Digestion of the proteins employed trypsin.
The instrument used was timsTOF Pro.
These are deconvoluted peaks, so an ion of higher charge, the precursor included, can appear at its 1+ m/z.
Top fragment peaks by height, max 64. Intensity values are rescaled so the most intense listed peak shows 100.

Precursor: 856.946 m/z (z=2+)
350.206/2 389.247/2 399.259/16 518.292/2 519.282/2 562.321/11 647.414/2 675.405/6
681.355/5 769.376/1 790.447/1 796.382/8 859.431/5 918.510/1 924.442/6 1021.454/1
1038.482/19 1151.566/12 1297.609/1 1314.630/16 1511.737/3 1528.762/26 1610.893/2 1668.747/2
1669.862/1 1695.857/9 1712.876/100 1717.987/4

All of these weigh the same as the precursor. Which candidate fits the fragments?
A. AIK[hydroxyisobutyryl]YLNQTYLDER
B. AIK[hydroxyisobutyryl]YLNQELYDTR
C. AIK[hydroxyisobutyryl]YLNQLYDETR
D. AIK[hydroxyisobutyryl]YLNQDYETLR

D, that is, AIK[hydroxyisobutyryl]YLNQDYETLR.

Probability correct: 0.90
What each peak is:
389.247	y3
399.259	b3
518.292	y4
562.321	b4
647.414	a5
675.405	b5
681.355	y5
796.382	y6
924.442	y7
1021.454	y8-NH3
1038.482	y8
1151.566	y9
1297.609	y10-NH3
1314.630	y10
1511.737	y11-NH3
1528.762	y11
1712.876	parent